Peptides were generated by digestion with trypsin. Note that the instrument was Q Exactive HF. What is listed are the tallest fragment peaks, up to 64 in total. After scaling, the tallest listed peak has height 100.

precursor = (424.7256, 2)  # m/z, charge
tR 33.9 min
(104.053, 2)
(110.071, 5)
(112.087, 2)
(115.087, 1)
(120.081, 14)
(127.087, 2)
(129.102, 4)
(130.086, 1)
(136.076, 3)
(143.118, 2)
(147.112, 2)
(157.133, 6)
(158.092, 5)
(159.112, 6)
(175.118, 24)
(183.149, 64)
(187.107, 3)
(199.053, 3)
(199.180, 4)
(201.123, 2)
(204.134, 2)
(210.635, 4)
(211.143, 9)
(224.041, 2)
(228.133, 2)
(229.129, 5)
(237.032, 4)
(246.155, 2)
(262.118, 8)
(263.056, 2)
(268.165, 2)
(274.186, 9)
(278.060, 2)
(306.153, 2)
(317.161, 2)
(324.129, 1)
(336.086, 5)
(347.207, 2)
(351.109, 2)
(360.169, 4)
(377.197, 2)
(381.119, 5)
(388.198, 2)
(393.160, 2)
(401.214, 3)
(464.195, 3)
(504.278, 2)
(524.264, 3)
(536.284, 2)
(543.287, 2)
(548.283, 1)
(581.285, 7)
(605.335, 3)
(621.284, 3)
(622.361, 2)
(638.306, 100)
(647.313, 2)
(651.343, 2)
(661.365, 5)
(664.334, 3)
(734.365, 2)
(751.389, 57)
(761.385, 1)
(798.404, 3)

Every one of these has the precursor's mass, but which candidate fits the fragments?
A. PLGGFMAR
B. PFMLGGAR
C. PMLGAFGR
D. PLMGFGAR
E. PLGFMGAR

It's A: PLGGFMAR. Matched b and y ions per candidate: 9 for A, 3 for B, 2 for C, 5 for D and 7 for E.

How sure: secure
Identified fragments:
- 104.053: imm. M
- 112.087: imm. R-17
- 120.081: imm. F
- 158.092: y1-17
- 175.118: y1
- 183.149: a2
- 211.143: b2
- 228.133: int LGG
- 229.129: y2-17
- 246.155: y2
- 262.118: int GGF
- 268.165: b3
- 360.169: y3-17
- 377.197: y3
- 393.160: int GGFM
- 524.264: y4
- 581.285: y5
- 621.284: y6-17
- 638.306: y6
- 734.365: y7-17
- 751.389: y7